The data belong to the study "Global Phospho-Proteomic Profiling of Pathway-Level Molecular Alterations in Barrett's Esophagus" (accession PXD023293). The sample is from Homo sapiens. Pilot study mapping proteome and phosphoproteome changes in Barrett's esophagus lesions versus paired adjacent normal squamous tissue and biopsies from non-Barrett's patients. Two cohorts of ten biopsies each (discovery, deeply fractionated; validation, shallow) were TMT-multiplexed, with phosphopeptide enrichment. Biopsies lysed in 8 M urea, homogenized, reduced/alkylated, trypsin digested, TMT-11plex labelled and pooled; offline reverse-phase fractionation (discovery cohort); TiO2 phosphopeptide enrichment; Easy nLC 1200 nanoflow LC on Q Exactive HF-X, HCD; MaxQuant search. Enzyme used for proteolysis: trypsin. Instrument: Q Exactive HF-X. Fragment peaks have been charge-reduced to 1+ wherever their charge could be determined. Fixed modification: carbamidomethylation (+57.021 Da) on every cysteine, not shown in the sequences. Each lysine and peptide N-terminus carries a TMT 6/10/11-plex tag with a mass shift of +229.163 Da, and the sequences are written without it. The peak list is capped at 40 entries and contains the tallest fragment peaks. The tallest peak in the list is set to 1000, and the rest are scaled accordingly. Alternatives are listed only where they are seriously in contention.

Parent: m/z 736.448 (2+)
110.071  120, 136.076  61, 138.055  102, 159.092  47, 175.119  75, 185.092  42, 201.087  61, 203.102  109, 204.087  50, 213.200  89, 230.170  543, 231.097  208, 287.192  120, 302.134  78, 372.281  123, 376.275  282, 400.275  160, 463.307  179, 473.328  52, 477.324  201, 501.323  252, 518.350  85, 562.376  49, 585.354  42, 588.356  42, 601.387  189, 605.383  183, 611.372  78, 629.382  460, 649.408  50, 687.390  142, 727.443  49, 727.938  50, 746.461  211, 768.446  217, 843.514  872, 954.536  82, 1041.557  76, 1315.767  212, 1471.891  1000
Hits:
#1 GLTQPPSVSK | 99%
Mods: only the fixed ones | Formula: C60[13C]8H116N14[15N]2O19 | Calculated mass: 1470.8812 Da | Intensity explained: 68% | Backbone bonds with an ion: 9 of 9 | Taxon: Homo sapiens | Specificity: one end was not made by the enzyme | Stretches of unproven order: none
Ion assignments: 376.275 = y_1+; 463.307 = y_2+; 562.376 = y_3+; 649.408 = y_4+; 746.461 = y_5+; 843.514 = y_6+; 287.192 = b_1+; 400.275 = b_2+; 501.323 = b_3+; 629.382 = b_4+; 611.372 = b_4-H2O+; 372.281 = a_2+; 473.328 = a_3+; 601.387 = a_4+; 727.443 = prec-H2O++; 727.938 = prec-NH3++; 1471.891 = prec+; 185.092 = int. PS; 230.170 = intact tag